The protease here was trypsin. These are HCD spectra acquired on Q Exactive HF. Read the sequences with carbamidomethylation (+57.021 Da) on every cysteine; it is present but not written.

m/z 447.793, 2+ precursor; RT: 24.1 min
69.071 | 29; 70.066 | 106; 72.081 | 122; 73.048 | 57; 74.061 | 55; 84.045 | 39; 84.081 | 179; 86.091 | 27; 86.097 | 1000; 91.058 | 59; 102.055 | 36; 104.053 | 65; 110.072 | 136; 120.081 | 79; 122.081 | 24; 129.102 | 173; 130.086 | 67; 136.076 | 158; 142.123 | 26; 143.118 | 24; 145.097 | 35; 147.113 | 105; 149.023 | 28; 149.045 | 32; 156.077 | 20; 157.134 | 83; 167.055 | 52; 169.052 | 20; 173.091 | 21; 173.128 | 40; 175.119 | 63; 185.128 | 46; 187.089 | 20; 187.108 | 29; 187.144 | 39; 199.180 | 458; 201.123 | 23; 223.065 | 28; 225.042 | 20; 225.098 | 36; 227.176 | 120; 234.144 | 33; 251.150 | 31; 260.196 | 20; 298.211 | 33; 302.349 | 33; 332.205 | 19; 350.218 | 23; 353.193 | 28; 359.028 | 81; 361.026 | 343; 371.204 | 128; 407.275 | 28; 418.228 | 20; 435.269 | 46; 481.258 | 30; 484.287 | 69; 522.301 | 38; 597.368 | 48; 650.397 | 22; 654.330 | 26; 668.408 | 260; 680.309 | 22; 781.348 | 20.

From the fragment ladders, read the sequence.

The precursor appears at m/z 447.793 with charge 2+; its neutral mass is 893.571 Da.

Beginning at water plus a proton (19.018), read the y ions from the C-terminus:
y1 147.113: +128.095 = K
y2 234.144: +87.031 = S
y3 371.204: +137.060 = H
y4 484.287: +113.083 = L/I
y5 597.368: +113.081 = L/I
y6 668.408: +71.040 = A
The whole peptide (MH+) lies 226.17 above the last y ion, matching possibly L/I + L/I

Starting from a proton (1.007), the b series reads from the N-terminus:
b2 227.176: +226.169 = possibly L/I + L/I
b3 298.211: +71.035 = A

Combined: [gap 226.169]ALLHSK. These steps give only the mass of each gap. L = Leu or Ile.

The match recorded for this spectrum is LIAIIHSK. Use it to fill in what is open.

226.169: LI, 226.168 by calculation
Total: 893.570 Da calculated, 893.571 Da from the precursor.

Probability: 99%
Explained peaks:
- y1, 147.113
- y2, 234.144
- y3, 371.204
- y4, 484.287
- y5, 597.368
- y6, 668.408
- b2, 227.176
- b3, 298.211
- y1-H2O, 129.102
- y1-NH3, 130.086
- y3-H2O, 353.193
- y6-H2O, 650.397
- a2, 199.180
- int. IA-CO, 157.134
- int. IA, 185.128
- int. HS, 225.098
- int. IH, 251.150
- int. AIIH, 435.269
- imm. K-NH3, 84.081
- imm. L/I, 86.097
- imm. H, 110.072